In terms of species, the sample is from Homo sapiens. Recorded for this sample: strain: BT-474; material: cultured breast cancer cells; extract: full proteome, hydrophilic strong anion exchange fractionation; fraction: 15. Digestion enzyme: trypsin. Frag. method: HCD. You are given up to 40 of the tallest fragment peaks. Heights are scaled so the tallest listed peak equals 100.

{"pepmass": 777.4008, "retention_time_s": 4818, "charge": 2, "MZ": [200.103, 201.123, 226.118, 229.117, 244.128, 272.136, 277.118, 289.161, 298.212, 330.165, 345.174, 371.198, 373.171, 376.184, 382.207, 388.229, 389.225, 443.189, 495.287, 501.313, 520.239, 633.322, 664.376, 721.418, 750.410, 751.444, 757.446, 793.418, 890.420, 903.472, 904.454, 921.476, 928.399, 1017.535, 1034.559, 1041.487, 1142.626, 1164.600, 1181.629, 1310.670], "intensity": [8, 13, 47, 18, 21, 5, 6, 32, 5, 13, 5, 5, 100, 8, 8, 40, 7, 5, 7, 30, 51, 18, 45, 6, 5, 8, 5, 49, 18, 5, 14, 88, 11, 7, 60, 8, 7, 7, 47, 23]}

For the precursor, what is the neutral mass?
Result 1552.787 Da; calc: (m/z − 1.00728) × 2.

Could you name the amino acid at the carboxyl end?
Arginine (R)

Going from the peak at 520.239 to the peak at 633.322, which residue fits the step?
The gap amounts to 113.083; the matching residue is leucine or isoleucine (L/I) at residue mass 113.084.

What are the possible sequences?
#1 (carb)-TVEFLQEYIVNR (99%)

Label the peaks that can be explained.
internal VE-CO 201.123 | b2-H2O 226.118 | internal VE 229.117 | b2 244.128 | y2-NH3 272.136 | internal EF 277.118 | y2 289.161 | a3 345.174 | y3-NH3 371.198 | b3 373.171 | internal VEF 376.184 | y3 388.229 | y4 501.313 | b4 520.239 | b5 633.322 | y5 664.376 | y6 793.418 | b7 890.420 | y7-H2O 903.472 | y7-NH3 904.454 | y7 921.476 | y8-NH3 1017.535 | y8 1034.559 | y9-NH3 1164.600 | y9 1181.629 | y10 1310.670

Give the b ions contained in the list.
b2, b3, b4, b5 and b7.

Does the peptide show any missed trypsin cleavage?
Zero missed sites.

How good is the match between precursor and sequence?
Computed m/z 777.4016, giving -1.0 ppm error.

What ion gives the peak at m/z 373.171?
m/z 373.171 corresponds to b3, i.e. the first 3 residues (TVE), charge 1+.